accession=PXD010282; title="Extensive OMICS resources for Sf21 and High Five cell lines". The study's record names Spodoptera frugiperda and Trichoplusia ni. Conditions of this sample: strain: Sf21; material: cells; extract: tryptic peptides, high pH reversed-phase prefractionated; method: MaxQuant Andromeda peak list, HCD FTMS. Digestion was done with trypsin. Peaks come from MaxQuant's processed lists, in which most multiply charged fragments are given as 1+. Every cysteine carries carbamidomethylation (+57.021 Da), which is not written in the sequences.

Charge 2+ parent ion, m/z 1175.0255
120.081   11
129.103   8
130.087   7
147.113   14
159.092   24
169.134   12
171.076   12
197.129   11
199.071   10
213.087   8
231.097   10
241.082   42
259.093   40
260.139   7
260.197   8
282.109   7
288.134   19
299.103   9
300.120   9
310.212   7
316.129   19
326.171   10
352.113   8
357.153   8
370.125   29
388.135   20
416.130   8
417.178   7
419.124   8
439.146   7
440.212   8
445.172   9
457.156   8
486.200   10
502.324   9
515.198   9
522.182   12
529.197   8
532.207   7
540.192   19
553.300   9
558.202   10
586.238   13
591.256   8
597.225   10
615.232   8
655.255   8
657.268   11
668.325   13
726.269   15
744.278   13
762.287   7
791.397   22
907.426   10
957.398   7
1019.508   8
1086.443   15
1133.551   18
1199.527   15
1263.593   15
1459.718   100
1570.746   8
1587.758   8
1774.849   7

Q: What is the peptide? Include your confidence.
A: EEESTWEPVENLDCEELIK (near certain)

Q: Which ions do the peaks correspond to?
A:
y1-H2O: 129.103
y1-NH3: 130.087
y1: 147.113
imm(W): 159.092
a2: 231.097
b2-H2O: 241.082
b2: 259.093
y2: 260.197
EPV internal: 326.171
b3-H2O: 370.125
b3: 388.135
TWE internal: 417.178
CEE internal: 419.124
PVEN internal: 440.212
b4-H2O: 457.156
y4: 502.324
CEEL internal: 532.207
PVENL internal: 553.300
b5-H2O: 558.202
PVENLD internal: 668.325
b6-H2O: 744.278
b6: 762.287
y6: 791.397
y8: 1019.508
y9: 1133.551
y13: 1587.758